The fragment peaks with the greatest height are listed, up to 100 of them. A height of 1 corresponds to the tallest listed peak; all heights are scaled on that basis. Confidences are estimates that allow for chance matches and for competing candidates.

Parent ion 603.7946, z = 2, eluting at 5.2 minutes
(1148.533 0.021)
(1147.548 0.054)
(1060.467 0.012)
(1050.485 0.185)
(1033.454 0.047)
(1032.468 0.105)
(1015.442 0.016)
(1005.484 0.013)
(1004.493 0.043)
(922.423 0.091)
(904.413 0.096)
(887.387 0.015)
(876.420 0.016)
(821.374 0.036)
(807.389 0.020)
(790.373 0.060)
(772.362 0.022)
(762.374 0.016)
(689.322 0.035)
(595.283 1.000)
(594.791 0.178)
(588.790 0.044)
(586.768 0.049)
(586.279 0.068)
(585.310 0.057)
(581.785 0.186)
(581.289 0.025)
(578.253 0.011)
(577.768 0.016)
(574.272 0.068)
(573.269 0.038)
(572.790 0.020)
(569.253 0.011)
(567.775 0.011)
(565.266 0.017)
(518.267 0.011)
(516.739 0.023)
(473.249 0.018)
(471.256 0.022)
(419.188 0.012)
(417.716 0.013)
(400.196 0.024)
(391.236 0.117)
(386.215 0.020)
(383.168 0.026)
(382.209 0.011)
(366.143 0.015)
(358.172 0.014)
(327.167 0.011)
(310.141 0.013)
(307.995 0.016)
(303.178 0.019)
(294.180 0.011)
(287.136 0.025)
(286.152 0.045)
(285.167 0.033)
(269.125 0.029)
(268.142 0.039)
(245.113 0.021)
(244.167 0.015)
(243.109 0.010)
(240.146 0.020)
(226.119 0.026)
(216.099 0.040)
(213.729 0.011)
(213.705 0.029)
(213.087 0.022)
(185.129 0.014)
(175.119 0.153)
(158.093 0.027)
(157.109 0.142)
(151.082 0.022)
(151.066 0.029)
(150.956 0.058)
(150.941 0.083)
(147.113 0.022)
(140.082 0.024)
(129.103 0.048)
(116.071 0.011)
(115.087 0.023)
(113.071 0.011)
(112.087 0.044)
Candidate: RQTSESTNQR
Est. probability: 99%
Modified residues: none | Bonds covered: 8 of 9 | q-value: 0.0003 | Protein match: Tmed9 protein (tmed9, Q561X2) | Protein's organism: Danio rerio | Precursor neutral mass: 1205.575 Da | Specificity: one end was not made by the enzyme | Order not shown by the fragments: E5-S6
Explained peaks: 112.087 is imm. R-NH3; 157.109 is y1-H2O; 158.093 is y1-NH3; 175.119 is y1; 216.099 is int TN; 243.109 is int NQ; 268.142 is b2-NH3; 285.167 is b2; 286.152 is y2-NH3; 303.178 is y2; 386.215 is b3; 400.196 is y3-NH3; 473.249 is b4; 516.739 is b9++; 518.267 is y4; 594.791 is precursor-H2O++; 595.283 is precursor-NH3++; 689.322 is b6; 762.374 is a7; 772.362 is b7-H2O; 790.373 is b7; 821.374 is y7; 876.420 is a8; 887.387 is b8-NH3; 904.413 is b8; 922.423 is y8; 1015.442 is b9-NH3; 1032.468 is b9; 1033.454 is y9-NH3; 1050.485 is y9

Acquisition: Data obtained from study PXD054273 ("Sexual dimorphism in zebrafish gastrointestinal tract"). Organism(s): Danio rerio. Sample conditions: material: gastrointestinal tract. Digest: trypsin. Instrument = Q Exactive HF; fragmentation = HCD.